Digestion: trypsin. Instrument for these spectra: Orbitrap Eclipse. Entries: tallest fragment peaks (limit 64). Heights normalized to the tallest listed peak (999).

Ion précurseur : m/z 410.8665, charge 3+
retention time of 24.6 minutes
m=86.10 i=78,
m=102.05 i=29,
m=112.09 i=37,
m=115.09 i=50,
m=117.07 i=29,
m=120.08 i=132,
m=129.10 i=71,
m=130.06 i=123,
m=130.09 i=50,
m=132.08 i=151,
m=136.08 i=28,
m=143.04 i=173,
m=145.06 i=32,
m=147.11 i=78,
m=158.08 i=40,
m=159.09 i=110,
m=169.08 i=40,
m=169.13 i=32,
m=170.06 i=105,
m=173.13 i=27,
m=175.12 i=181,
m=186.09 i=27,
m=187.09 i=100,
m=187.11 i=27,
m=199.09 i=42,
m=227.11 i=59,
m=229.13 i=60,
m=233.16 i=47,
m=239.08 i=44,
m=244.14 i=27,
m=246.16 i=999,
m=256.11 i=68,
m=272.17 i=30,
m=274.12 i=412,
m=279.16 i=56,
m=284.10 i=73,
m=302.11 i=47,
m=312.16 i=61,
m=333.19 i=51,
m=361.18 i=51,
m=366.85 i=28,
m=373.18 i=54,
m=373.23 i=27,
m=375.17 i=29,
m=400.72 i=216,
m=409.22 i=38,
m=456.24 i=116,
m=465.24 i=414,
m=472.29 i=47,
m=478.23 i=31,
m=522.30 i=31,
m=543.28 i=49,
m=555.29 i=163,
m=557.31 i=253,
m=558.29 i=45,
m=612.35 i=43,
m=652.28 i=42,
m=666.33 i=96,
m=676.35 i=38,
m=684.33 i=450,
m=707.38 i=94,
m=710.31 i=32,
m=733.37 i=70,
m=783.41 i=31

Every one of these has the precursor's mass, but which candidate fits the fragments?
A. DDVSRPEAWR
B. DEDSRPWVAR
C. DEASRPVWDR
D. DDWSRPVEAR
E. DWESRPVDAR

The answer is E, DWESRPVDAR.

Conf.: confident
Peak annotations:
m/z 175.12: y1
m/z 246.16: y2
m/z 361.18: y3
m/z 557.31: y5
m/z 279.16: y5(2+)
m/z 400.72: y7(2+)
m/z 465.24: y8(2+)
m/z 558.29: y9(2+)
m/z 302.11: b2
m/z 229.13: y2-NH3
m/z 783.41: y7-NH3
m/z 456.24: y8-H2O(2+)
m/z 284.10: b2-H2O
m/z 274.12: a2
m/z 244.14: internal SR
m/z 312.16: internal PVD
m/z 373.18: internal ESR
m/z 102.05: E immonium
m/z 112.09: R-NH3 immonium
m/z 159.09: W immonium